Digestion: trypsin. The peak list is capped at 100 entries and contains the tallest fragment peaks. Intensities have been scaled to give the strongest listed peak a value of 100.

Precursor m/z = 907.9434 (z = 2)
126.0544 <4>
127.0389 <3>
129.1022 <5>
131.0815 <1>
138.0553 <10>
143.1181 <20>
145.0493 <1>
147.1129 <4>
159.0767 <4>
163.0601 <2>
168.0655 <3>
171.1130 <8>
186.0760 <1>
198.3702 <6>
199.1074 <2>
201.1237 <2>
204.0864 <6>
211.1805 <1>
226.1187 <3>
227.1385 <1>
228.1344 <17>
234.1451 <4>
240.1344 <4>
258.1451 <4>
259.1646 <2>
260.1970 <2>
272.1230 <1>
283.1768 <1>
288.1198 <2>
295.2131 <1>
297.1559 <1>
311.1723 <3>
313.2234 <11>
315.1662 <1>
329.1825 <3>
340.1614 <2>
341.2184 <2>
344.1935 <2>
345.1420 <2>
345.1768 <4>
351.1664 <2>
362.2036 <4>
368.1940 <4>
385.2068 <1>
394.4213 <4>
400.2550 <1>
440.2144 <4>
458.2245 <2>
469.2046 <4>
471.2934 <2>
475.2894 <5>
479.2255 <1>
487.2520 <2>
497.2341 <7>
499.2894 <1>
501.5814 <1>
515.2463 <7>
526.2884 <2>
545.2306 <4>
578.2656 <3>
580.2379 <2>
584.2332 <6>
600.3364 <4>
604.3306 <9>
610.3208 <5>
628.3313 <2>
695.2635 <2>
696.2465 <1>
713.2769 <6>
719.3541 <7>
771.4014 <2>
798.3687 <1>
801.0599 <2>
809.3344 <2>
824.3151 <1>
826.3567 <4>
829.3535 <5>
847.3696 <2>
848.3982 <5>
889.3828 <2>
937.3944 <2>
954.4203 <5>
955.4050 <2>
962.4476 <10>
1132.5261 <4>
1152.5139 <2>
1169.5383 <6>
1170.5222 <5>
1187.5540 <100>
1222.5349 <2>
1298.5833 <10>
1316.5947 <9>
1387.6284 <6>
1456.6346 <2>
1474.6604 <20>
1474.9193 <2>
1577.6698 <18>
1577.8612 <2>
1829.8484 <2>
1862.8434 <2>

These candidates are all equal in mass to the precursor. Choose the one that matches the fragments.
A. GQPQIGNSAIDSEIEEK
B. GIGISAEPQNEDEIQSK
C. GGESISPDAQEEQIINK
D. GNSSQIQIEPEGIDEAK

Candidate B: GIGISAEPQNEDEIQSK.

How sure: almost certain
What each peak is:
129.1022,y(1)-H2O
131.0815,internal SA-CO
143.1181,a(2)
147.1129,y(1)
159.0767,internal SA
171.1130,b(2)
201.1237,internal IS
226.1187,internal PQ
228.1344,b(3)
234.1451,y(2)
240.1344,internal GIS-H2O
258.1451,internal GIS
288.1198,internal SAE
311.1723,internal IQS-H2O
313.2234,a(4)
329.1825,internal IQS
340.1614,internal PQN
341.2184,b(4)
344.1935,y(3)-H2O
345.1768,y(3)-NH3
362.2036,y(3)
458.2245,internal EIQS
469.2046,internal EPQN
471.2934,a(6)
475.2894,y(4)
499.2894,b(6)
584.2332,internal PQNED
600.3364,a(7)
604.3306,y(5)
610.3208,b(7)-H2O
628.3313,b(7)
713.2769,internal PQNEDE
719.3541,y(6)
848.3982,y(7)
962.4476,y(8)
1169.5383,y(10)-H2O
1170.5222,y(10)-NH3
1187.5540,y(10)
1298.5833,y(11)-H2O
1316.5947,y(11)
1387.6284,y(12)
1474.6604,y(13)